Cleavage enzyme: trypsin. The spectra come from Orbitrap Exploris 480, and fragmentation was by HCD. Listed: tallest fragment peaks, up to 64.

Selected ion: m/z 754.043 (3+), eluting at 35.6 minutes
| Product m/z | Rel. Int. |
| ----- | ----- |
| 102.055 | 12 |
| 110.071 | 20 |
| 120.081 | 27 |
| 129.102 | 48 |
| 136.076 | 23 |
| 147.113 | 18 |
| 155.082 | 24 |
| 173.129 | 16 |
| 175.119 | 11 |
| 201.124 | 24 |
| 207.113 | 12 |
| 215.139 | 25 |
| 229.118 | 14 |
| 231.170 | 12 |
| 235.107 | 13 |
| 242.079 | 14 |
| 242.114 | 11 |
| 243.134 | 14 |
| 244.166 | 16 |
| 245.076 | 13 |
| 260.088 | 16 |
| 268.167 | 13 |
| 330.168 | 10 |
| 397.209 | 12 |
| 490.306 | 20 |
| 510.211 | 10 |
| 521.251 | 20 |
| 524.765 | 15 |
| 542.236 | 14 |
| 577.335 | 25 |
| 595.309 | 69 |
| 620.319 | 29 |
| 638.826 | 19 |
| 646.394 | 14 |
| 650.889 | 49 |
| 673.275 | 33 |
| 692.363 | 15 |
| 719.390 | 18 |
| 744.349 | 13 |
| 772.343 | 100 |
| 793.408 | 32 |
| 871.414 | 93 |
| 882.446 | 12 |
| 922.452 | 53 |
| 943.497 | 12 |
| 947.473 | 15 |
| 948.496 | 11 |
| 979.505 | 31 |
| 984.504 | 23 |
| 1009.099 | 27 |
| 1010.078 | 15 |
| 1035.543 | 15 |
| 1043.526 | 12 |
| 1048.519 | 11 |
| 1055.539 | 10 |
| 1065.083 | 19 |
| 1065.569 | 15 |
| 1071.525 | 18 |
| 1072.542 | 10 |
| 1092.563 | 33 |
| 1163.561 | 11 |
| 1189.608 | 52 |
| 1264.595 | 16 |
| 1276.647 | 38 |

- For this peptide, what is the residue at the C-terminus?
  Lysine (K)

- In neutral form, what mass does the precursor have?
  M = (m/z − 1.00728) × 3 = 2259.107 Da.

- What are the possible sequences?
  AFHADMVVISPGIETDSPFVK, fairly high

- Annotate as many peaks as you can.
  E immonium 102.055
H immonium 110.071
F immonium 120.081
y1-H2O 129.102
y1 147.113
PG internal 155.082
IS-CO internal 173.129
IS internal 201.124
IE-CO internal 215.139
SPG internal 242.114
IE internal 243.134
PGI internal 268.167
y7^2+ 397.209
y4 490.306
b5 542.236
y5 577.335
y11^2+ 595.309
y12^2+ 638.826
b6 673.275
y6 692.363
a7 744.349
b7 772.343
y7 793.408
b8 871.414
y8 922.452
b9 984.504
y9 1035.543
b20-H2O^2+ 1048.519
b10 1071.525
y10 1092.563
y11 1189.608
y12 1276.647

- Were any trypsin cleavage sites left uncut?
  Missed sites: 0.

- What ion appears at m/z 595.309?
  The peak at m/z 595.309 belongs to y11^2+, i.e. the last 11 residues (PGIETDSPFVK), charge 2+.